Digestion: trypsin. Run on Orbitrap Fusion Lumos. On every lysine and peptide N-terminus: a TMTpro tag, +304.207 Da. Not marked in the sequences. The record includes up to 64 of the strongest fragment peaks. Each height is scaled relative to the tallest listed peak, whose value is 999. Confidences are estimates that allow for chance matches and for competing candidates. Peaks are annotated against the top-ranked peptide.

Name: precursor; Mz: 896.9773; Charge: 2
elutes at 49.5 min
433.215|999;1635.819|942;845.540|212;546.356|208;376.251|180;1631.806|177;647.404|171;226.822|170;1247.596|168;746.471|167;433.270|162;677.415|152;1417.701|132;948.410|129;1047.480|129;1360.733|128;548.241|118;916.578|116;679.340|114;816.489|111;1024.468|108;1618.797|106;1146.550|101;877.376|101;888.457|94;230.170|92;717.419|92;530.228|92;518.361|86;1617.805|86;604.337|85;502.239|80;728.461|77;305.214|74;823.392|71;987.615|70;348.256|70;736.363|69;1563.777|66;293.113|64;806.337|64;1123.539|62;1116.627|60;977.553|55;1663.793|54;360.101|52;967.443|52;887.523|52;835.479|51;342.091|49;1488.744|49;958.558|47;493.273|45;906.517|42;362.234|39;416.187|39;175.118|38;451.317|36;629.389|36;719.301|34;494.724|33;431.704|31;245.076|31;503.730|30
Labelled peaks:
433.215  y4
845.540  b6
546.356  b3
376.251  b1
647.404  b4
1247.596  y13
746.471  b5
433.270  b2
1417.701  y15
948.410  y10
1047.480  y11
1360.733  b12
548.241  y5
916.578  b7
1146.550  y12
877.376  y9
888.457  precursor-NH3^2+
530.228  y5-H2O
518.361  a3
728.461  b5-H2O
305.214  tag ion
987.615  b8
348.256  a1
806.337  y8
416.187  y4-NH3
175.118  y1
629.389  b4-H2O
719.301  y7
Best hit: AGITVVAASGNN(deam)GSNR
Probability: 99%
Formula: C67[13C]7H126N22[15N]2O27 | Theoretical neutral mass: 1791.9400 Da | Error: +0.0 ppm | Explained intensity: 54% | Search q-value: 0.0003 | Taxon: Bdellovibrio bacteriovorus | Measured neutral mass: 1791.940 Da | Stretches of unproven order: G10-N11, G13-N15